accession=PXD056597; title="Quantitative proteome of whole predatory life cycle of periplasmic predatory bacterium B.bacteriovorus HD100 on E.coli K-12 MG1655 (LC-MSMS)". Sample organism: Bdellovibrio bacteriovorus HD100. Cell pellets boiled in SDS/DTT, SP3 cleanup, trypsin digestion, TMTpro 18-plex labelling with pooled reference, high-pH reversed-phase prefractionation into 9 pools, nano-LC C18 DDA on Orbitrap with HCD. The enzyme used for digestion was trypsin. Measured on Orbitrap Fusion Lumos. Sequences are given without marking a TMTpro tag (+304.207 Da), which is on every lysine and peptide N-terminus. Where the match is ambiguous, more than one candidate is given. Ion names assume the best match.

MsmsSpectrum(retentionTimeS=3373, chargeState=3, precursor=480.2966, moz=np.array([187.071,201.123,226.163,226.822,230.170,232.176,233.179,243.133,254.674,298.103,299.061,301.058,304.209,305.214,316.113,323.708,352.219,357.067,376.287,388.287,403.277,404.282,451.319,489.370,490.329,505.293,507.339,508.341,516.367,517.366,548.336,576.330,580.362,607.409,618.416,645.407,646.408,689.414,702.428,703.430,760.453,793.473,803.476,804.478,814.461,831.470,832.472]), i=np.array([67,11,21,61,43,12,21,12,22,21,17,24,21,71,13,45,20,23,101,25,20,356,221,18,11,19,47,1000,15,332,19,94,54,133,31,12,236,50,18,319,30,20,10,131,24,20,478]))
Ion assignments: 451.319: y1+, 226.163: y1++, 508.341: y2+, 254.674: y2++, 607.409: y3+, 304.209: y3++, 793.473: y5+, 404.282: b1+, 517.366: b2+, 646.408: b3+, 703.430: b4+, 832.472: b5+, 490.329: y2-H2O+, 814.461: b5-H2O+, 376.287: a1+, 489.370: a2+, 618.416: a3+, 804.478: a5+, 187.071: int(EG), 243.133: int(IE), 298.103: int(EGE-H2O), 316.113: int(EGE), 305.214: tag ion
Peptide: VIEGEVGK, probability 99%
Modified residues: only the fixed ones | Elemental formula: C52[13C]14H113N11[15N]4O19 | Calculated mass: 1437.8688 Da | Mass error: -0.6 ppm | Backbone bonds with an ion: 7 of 7 | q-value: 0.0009 | From protein: Putative cytochrome c biogenesis protein (Bd1604, Q6MMM2) | Position in protein: 189-196 | Protein's organism: Bdellovibrio bacteriovorus | Precursor neutral mass: 1437.868 Da